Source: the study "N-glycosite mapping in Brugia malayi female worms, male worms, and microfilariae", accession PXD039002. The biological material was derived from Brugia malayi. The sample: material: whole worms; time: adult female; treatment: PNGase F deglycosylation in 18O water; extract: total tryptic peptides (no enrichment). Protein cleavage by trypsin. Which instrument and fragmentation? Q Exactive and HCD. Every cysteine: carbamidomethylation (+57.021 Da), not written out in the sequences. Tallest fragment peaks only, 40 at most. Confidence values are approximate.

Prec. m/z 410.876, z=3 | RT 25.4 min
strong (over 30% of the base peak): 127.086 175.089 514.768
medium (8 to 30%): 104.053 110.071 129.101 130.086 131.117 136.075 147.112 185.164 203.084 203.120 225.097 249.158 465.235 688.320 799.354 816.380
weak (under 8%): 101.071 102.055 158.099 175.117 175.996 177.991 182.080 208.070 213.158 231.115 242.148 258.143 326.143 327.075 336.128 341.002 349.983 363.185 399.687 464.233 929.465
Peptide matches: {"AMVLQSHTSEK": "99%"}
Matched intensity: 64%
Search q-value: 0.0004
Observed mass: 1229.606 Da
Residues the ladder does not order: A1-M2, S6-H7, S9-E10
Peak identities:
ion	m/z
y1 +K	147.11
y3 +SE	363.19
y4 +T	464.23
y6 +SH	688.32
y7 +Q	816.38
y8 +L	929.47
y8^2	465.24
y9^2 +V	514.77
b2 +AM	203.08
y1-18	129.10
y1-17	130.09
y2-18	258.14
y7-17	799.35
y7-18^2	399.69
a2	175.09
int. VL-28	185.16
int. MV-28	203.12
int. VL	213.16
int. SH	225.10
int. MV	231.12
int. LQ	242.15
int. SHT	326.14
immonium Q	101.07
immonium E	102.06
immonium M	104.05
immonium H	110.07